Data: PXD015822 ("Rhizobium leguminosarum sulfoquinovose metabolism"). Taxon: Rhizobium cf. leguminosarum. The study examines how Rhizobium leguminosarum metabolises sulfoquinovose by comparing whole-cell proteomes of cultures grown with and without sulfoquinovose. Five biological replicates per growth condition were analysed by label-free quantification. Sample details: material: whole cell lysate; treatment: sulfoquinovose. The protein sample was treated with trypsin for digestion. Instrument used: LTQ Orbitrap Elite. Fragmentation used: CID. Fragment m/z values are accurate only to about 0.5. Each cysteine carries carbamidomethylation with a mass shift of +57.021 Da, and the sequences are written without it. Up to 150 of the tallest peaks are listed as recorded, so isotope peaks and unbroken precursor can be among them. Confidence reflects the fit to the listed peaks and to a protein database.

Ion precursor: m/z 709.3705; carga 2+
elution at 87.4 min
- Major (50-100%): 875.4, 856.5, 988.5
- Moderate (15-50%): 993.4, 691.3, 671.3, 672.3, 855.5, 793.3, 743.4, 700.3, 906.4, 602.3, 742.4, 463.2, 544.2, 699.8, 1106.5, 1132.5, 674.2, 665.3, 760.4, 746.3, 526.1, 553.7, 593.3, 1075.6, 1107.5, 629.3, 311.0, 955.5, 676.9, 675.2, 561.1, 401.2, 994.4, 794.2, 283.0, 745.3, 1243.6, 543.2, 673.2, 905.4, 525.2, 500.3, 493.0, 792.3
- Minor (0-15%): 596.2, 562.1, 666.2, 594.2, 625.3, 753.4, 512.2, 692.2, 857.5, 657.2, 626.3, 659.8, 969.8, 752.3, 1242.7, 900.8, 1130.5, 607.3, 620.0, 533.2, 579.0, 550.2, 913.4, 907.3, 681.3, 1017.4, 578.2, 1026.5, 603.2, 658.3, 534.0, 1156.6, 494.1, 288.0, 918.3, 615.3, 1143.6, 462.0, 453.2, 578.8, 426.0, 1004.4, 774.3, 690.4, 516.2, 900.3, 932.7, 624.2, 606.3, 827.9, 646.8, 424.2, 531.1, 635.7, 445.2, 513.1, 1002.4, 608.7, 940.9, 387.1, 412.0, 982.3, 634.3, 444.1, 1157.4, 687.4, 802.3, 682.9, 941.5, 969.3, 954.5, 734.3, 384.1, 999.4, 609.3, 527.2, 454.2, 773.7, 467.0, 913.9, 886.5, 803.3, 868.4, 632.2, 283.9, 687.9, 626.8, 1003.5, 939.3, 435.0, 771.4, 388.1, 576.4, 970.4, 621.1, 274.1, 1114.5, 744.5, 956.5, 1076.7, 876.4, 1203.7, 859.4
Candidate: VDAGSIDMEVLLR (confident)
Formula: C60H104N16O21S
Theoretical neutral mass: 1416.7283 Da
Bond coverage: 11 of 12
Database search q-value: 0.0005
Precursor neutral mass: 1416.726 Da
Identified fragments:
288.0	y(2)
401.2	y(3)
500.3	y(4)
629.3	y(5)
760.4	y(6)
875.4	y(7)
988.5	y(8)
1075.6	y(9)
1132.5	y(10)
1203.7	y(11)
602.3	y(11) 2+
543.2	b(6)
918.3	b(9)
1017.4	b(10)
1130.5	b(11)
1243.6	b(12)
1114.5	y(10)-H2O
525.2	b(6)-H2O
771.4	b(8)-H2O
900.3	b(9)-H2O
999.4	b(10)-H2O
700.3	prec-H2O 2+
876.4	y(7) M+1
1076.7	y(9) M+1